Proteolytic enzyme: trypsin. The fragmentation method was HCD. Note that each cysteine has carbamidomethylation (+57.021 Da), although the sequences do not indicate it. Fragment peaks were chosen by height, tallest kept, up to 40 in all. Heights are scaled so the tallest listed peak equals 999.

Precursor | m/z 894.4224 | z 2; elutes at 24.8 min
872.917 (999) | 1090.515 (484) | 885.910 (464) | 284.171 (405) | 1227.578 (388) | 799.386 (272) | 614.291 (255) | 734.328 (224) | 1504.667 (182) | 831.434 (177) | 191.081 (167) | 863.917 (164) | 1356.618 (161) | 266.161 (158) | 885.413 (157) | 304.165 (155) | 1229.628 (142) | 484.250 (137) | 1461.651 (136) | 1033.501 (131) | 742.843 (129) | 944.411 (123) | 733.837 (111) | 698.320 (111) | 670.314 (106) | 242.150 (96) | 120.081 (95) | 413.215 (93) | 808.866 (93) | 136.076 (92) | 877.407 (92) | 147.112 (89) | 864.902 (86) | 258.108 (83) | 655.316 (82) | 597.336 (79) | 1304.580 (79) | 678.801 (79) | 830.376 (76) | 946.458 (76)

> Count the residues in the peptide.
15 amino acid residues.

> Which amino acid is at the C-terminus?
Lysine (K)

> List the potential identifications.
[+43.0058]-FLQEHGSDSFLAEHK 0.99

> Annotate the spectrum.
120.081 (F immonium), 147.112 (y1), 191.081 (b1), 242.150 (int LQ), 258.108 (int QE), 266.161 (y2-H2O), 284.171 (y2), 304.165 (b2), 413.215 (y3), 484.250 (y4), 597.336 (y5), 614.291 (y11++), 698.320 (b5), 733.837 (y13-H2O++), 734.328 (y13-NH3++), 742.843 (y13++), 799.386 (y14++), 831.434 (y7), 885.413 (p-H2O++), 885.910 (p-NH3++), 946.458 (y8), 1033.501 (y9), 1090.515 (y10), 1227.578 (y11), 1304.580 (b11), 1356.618 (y12), 1504.667 (b13)

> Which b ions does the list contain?
b1, b2, b5, b11 and b13.

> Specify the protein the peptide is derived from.
Peptidyl-prolyl cis-trans isomerase FKBP3 (FKBP3, Q00688), residues 28 to 42.